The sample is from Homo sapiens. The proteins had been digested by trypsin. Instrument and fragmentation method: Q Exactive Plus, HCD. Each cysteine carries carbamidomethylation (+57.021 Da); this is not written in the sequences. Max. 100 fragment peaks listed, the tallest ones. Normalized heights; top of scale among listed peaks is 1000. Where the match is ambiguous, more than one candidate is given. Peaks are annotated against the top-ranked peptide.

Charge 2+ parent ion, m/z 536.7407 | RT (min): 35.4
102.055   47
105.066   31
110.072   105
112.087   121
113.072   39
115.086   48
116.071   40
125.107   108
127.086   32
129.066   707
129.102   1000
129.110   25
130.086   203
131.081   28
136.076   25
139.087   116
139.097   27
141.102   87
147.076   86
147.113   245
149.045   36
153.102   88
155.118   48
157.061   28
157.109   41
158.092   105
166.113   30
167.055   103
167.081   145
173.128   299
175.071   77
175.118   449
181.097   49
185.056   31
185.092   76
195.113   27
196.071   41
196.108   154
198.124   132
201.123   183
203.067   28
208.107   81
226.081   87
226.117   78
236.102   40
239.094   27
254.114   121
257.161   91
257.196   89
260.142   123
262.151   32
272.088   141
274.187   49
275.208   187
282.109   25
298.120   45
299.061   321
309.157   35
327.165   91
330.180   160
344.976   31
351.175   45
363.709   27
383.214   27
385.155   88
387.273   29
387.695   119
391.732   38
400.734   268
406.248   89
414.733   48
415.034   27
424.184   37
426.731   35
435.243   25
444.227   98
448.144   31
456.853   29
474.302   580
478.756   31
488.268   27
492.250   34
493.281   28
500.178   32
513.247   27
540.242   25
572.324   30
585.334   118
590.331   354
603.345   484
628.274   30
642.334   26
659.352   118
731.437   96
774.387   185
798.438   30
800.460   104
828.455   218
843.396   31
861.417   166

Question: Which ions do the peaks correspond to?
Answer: 129.102 (y1-18), 130.086 (y1-17), 147.113 (y1), 173.128 (a2), 201.123 (b2), 257.196 (y2-18), 275.208 (y2), 330.180 (y6-98^2), 387.695 (y7-98^2), 406.248 (y3), 444.227 (int PSMK), 493.281 (y4), 572.324 (y5-18), 590.331 (y5), 659.352 (y6-98), 774.387 (y7-98), 861.417 (y8-98)

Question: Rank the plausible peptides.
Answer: LSDS(ph)PSMKK [very high]

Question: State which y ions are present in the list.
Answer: y1, y2, y3, y4 and y5.

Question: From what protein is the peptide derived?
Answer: Polymerase delta-interacting protein 3 (POLDIP3, Q9BY77), residues 365 to 373.